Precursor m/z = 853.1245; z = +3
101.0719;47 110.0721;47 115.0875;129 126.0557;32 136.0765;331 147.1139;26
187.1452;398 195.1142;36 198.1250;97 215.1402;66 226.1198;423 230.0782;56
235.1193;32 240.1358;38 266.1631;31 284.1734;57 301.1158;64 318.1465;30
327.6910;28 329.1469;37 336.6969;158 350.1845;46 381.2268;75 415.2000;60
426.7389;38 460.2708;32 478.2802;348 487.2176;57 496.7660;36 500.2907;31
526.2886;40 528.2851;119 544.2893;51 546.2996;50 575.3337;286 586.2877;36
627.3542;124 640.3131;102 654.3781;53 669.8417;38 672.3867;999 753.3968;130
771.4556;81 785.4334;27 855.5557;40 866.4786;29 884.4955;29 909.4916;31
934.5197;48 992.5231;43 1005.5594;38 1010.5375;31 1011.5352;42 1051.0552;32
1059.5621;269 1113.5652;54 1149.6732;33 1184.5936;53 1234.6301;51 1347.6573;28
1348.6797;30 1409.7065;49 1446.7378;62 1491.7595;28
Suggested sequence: TIPQPPGYIVGTVNDAYVPPPPHK (99%)
Mods: none
Matched intensity: 77%
Bond coverage: 13 of 23
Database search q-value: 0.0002
Protein: Succinate dehydrogenase [ubiquinone] cytochrome b small subunit (CAALFM_C103940WA, A0A1D8PD61)
Measured neutral mass: 2556.352 Da
Assignments: 672.39 -> y6; 226.12 -> int(PQ); 187.15 -> a2; 478.28 -> y4; 136.08 -> immonium Y; 575.33 -> y5; 1059.56 -> y20++; 336.70 -> y6++; 627.35 -> int(PPGYIV); 528.29 -> int(PPGYI); 640.31 -> int(PQPPGY); 198.13 -> int(PQ-CO); 771.46 -> y7; 381.23 -> y3; 215.14 -> b2; 301.12 -> int(NDA); 415.20 -> int(PPGY); 284.17 -> y2; 230.08 -> int(ND); 1234.63 -> y11; 934.52 -> y8; 110.07 -> immonium H; 101.07 -> immonium Q; 1005.56 -> y9; 329.15 -> int(VND); 195.11 -> int(PP); 1051.06 -> y20-NH3++; 235.12 -> int(PH); 460.27 -> y4-H2O; 266.16 -> y2-H2O; 318.15 -> int(PGY); 1491.76 -> y14; 147.11 -> y1

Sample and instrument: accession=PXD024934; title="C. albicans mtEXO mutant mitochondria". Organism: Candida albicans. Digest: trypsin. Fragmentation: HCD; instrument: LTQ Orbitrap Elite.